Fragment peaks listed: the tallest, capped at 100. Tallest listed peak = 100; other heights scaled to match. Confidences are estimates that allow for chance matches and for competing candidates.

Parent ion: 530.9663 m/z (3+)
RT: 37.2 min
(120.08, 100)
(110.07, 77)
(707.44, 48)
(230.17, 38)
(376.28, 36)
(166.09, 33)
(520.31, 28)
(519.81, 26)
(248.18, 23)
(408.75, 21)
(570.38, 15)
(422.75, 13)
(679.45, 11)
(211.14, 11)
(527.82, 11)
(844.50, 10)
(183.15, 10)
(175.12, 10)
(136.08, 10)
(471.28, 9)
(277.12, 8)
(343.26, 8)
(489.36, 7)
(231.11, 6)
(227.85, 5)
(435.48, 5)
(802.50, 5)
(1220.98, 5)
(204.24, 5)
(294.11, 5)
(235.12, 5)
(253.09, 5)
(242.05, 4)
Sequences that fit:
* [+229.1629]-LLNHHPLLEEF: 99%
Mass error: +0.1 ppm | Share of listed intensity explained: 66% | Bond coverage: 7 of 10 | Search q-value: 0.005 | Taxon: Homo sapiens | Peptide ends: one end was not made by the enzyme | Residues whose order the peaks leave open: L2-N3, L8-E10
What each peak is: 110.07 (H immonium), 120.08 (F immonium), 166.09 (y_1), 183.15 (PL-CO internal), 211.14 (PL internal), 230.17 (whole tag), 235.12 (HP internal), 277.12 (y_2-H2O), 343.26 (b_1), 422.75 (b_5(2+)), 471.28 (b_6(2+)), 527.82 (b_7(2+)), 570.38 (b_3), 679.45 (a_4), 707.44 (b_4), 844.50 (b_5)

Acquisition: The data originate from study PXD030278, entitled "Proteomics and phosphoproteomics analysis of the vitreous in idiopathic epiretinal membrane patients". Sample origin: Homo sapiens. Sample conditions: material: vitreous humor. For digestion, trypsin was used. Instrument = Orbitrap Exploris 480; fragmentation = HCD.